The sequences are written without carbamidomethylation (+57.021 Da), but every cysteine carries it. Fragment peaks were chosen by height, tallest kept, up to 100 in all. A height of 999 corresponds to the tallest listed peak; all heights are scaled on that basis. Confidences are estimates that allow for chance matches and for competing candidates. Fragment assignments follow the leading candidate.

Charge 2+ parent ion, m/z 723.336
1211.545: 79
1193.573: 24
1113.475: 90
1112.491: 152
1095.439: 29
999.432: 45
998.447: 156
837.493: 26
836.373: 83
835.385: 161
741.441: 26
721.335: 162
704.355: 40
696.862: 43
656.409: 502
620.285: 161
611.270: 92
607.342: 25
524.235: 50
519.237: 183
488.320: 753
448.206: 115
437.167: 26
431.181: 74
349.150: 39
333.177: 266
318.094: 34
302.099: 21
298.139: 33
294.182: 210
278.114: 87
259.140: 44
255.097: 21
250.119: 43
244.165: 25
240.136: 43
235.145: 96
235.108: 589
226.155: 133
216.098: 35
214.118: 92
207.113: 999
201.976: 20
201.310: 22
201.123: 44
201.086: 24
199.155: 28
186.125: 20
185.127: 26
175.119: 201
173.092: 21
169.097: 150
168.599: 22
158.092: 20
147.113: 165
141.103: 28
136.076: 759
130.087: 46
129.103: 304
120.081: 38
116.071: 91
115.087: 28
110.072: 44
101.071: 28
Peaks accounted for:
129.10,y_1-H2O
130.09,y_1-NH3
136.08,imm. Y
147.11,y_1
173.09,TA internal
186.13,VN-CO internal
207.11,a_2
214.12,VN internal
216.10,NT internal
235.11,b_2
250.12,NY-CO internal
278.11,NY internal
302.10,DGE internal
333.18,y_3
431.18,y_4-NH3
448.21,y_4
519.24,y_5
620.29,y_6
721.34,y_7
835.39,y_8
998.45,b_9
1095.44,y_10-NH3
1112.49,y_10
1113.48,b_10
1211.55,y_11
Possible identities: {"AYVNYNTTADGEK": "99%"}
PTMs: none
Species: Neurospora crassa
Precursor neutral mass: 1444.657 Da
Cleavage: one end was not made by the enzyme

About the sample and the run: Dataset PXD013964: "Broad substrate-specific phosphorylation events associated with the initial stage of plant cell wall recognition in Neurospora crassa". Source species: Neurospora crassa. Sample conditions: strain: FGSC 2489; genotype: wild type; medium: Vogel's salts, pre-grown on 2% sucrose; treatment: D-galacturonic acid + L-rhamnose; dose: 1 mM each; time: 2 minute. The peptides result from digestion with trypsin. Recorded on Q Exactive.